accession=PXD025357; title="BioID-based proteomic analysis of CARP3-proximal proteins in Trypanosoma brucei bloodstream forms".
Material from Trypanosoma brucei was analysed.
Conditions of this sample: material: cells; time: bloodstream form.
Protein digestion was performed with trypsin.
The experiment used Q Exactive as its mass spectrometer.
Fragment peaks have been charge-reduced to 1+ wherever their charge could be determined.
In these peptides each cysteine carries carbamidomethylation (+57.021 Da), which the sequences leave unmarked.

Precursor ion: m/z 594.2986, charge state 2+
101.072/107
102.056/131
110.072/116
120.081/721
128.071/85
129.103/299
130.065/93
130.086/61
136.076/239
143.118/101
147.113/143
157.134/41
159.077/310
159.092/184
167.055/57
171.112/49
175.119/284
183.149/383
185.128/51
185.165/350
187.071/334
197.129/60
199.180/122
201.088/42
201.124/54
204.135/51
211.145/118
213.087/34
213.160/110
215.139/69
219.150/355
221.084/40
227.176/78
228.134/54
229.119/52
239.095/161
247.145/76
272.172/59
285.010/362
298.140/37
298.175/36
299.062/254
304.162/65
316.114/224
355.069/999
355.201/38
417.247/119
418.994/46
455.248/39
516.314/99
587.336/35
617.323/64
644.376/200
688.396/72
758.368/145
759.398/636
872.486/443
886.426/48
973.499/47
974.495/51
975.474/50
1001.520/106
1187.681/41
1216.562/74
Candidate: DAEIDQVLER (prob. 99%)
Formula: C49H82N14O20
Calculated mass: 1186.5830 Da
Cleavages seen: 8 of 9
Residues whose order the peaks leave open: D1-A2
Matched peaks: {"Q immonium": 101.072, "E immonium": 102.056, "a2": 159.077, "y1": 175.119, "b2": 187.071, "y2": 304.162, "b3": 316.114, "y3": 417.247, "y4": 516.314, "y5": 644.376, "y6": 759.398, "y7": 872.486, "y8": 1001.520}